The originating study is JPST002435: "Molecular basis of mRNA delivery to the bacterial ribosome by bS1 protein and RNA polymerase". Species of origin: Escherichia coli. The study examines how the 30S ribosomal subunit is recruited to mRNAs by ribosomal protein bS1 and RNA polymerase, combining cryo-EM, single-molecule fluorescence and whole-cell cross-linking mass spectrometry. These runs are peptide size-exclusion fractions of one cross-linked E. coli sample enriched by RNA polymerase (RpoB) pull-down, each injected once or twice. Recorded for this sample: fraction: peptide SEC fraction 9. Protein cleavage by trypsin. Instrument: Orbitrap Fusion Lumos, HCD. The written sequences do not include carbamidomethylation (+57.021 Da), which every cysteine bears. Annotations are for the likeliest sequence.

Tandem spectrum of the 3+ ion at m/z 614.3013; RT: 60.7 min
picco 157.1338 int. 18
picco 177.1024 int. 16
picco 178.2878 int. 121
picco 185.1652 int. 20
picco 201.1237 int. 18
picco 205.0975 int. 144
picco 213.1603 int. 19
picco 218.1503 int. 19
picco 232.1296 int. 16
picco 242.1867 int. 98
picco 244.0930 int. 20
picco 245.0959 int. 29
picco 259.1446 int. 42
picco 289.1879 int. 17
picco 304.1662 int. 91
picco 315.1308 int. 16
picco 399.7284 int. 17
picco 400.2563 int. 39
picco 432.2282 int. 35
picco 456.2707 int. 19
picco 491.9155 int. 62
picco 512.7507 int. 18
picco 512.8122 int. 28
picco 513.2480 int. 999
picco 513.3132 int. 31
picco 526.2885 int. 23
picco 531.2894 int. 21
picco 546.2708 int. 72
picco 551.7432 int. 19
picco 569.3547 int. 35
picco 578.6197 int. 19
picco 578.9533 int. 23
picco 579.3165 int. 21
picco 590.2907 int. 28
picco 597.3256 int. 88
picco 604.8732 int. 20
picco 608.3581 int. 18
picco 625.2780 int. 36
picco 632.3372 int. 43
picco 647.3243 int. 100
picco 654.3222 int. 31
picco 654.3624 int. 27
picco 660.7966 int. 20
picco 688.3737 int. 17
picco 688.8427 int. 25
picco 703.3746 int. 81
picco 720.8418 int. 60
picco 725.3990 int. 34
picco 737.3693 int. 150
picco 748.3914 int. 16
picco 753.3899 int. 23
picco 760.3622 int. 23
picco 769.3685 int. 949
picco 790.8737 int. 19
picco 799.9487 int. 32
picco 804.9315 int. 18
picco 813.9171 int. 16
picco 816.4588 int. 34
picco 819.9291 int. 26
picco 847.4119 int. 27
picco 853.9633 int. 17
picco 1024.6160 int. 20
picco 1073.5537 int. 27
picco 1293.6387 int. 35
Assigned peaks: 513.2480 y15 3+, 769.3685 y15 2+, 737.3693 y15-CH4SO 2+, 205.0975 b2, 647.3243 y13 2+, 304.1662 b3, 546.2708 y16 3+, 720.8418 y14 2+, 1293.6387 y13, 725.3990 y7, 1073.5537 y11, 847.4119 y17 2+, 654.3624 y6, 688.8427 y14-CH4SO 2+, 218.1503 y2, 201.1237 y2-NH3, 289.1879 y3, 177.1024 a2
Call: FGVPM(+15.99)GYGGPHAAFFAAK 99%
Modifications: oxidation on M5
Formula: C88H121N21O21S
Calculated monoisotopic mass: 1839.8767 Da
Precursor mass error: +2.9 ppm
Share of listed intensity explained: 66%
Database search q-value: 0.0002
Protein: Glycine dehydrogenase (decarboxylating) (gcvP, Q8XD33)
Taxon: Escherichia coli
Observed mass: 1839.882 Da